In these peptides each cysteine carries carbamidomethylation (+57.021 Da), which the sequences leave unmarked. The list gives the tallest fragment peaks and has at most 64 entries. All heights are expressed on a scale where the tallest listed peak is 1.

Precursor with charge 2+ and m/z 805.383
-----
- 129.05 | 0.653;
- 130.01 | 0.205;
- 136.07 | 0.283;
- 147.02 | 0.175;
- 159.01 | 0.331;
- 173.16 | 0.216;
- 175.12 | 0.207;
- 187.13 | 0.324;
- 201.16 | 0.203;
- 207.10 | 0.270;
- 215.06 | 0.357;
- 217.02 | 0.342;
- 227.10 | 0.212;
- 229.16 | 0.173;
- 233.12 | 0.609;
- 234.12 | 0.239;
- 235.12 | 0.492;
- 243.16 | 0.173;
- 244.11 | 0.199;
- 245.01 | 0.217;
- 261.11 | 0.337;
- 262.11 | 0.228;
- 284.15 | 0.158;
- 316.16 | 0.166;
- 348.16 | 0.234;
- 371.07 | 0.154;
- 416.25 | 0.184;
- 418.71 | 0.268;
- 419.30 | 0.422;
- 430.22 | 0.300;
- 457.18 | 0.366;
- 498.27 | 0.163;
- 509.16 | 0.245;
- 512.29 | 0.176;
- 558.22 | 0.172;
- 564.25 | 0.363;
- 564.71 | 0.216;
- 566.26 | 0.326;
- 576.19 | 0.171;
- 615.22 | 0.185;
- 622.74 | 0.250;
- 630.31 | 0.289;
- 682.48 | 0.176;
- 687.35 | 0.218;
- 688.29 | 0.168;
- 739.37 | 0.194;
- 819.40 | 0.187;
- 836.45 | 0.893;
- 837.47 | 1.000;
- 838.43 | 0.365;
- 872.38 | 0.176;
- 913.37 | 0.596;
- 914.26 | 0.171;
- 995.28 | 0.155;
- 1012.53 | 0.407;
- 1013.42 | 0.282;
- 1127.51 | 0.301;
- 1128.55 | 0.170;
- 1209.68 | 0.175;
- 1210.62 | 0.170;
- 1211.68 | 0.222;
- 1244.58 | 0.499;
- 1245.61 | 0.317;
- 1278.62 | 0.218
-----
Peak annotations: 207.10 a2; 217.02 b2-H2O; 233.12 y2; 235.12 b2; 348.16 b3-H2O; 498.27 b9^2; 558.22 y5; 615.22 y6; 622.74 y12^2; 995.28 b9; 1244.58 y12; 1245.61 y12 iso1; 1278.62 b12
Candidates:
- FSMPGFKAEGPEVDV, highly likely, 85%
Elemental formula: C73H108N16O23S | Bond coverage: 6 of 14 | Protein's organism: Homo sapiens | Neutral mass: 1608.751 Da | Order not fixed by the main ion series: F1-S2, P4-E9, P11-E12, D14-V15

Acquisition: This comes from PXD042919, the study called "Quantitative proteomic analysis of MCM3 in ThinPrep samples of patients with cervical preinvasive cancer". Sample source (organism): Homo sapiens. Recorded for this sample: material: cervical cytology cells (ThinPrep liquid-based sample); method: Orbitrap Fusion Lumos, DDA. Protease: trypsin. The fragment scans are low resolution (about ±0.5 m/z).